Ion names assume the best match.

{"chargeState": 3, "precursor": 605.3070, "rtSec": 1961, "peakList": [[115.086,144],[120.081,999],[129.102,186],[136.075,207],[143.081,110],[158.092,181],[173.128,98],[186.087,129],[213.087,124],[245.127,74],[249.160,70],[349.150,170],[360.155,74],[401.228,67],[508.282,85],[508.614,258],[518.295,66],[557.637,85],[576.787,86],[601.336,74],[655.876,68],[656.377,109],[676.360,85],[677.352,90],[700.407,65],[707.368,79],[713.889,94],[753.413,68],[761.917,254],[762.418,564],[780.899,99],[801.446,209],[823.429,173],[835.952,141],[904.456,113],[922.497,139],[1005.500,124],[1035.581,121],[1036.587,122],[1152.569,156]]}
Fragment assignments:
immonium F 120.08
y1-H2O 129.10
immonium Y 136.08
a2 158.09
b2 186.09
b3 349.15
y8 2+ 401.23
y5 518.30
y11 2+ 576.79
y8 801.45
y9 904.46
y10 1005.50
y11 1152.57
Peptide call: NAYISIFTCPSVAKDGK (prob. 90%)
Modified residues: none; Formula: C81H128N20O25S; Calculated mass: 1812.9080 Da; Precursor error: -4.9 ppm; Residues the ladder does not order: N1-A2, I4-I6, P10-V12, A13-K17
Probably co-isolated: AAFPDFKLVFTNKGEK, charge 3, m/z 604.66; its peaks: b2 143.08, y6 676.36, y7 823.43, y8 922.50, y9 1035.58

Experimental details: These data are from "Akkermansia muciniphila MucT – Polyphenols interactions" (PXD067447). Organism(s): Akkermansia muciniphila ATCC BAA-835. The proteins had been digested by trypsin. Acquisition: HCD on Orbitrap Exploris 480.